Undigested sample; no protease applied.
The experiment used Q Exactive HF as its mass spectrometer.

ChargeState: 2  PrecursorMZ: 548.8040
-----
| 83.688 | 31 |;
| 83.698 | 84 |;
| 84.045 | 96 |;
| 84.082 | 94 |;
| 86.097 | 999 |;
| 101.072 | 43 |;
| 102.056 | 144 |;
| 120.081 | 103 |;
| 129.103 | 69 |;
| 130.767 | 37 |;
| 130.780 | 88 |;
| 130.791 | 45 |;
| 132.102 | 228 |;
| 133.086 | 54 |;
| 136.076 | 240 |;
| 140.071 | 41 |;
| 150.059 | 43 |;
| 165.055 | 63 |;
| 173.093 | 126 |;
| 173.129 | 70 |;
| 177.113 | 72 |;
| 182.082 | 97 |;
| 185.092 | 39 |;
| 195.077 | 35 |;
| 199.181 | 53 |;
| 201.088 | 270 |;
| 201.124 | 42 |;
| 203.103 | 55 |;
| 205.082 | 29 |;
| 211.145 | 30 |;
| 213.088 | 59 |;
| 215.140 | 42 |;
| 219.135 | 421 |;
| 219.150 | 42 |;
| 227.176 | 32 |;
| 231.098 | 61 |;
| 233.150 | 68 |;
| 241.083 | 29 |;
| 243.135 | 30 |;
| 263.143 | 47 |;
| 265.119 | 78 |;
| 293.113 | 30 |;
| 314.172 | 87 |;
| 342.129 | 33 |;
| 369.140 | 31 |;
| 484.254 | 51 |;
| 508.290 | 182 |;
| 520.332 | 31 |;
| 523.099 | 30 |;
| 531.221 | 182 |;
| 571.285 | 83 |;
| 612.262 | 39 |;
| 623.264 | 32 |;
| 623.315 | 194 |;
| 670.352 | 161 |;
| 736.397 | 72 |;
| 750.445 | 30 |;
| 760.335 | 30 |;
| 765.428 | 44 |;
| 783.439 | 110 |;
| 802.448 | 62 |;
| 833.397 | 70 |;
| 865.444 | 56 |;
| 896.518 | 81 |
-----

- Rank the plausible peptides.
  AELLVSHGASL 99%

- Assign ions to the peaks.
  84.045: Imm-E-H2O | 86.097: Imm-L/I | 102.056: Imm-E | 132.102: y1 | 173.093: a2 | 199.181: int(LL-CO) | 201.088: b2 | 201.124: y2-H2O | 215.140: int(EL-CO) | 219.135: y2 | 227.176: int(LL) | 243.135: int(EL) | 314.172: b3 | 484.254: y5 | 571.285: y6 | 670.352: y7 | 765.428: y8-H2O | 783.439: y8 | 896.518: y9
Further peaks fit a co-eluting peptide: ETELDGLRY [z=2] - 182.082: y1 | 231.098: b2 | 508.290: y4 | 623.315: y5 | 736.397: y6 | 865.444: y7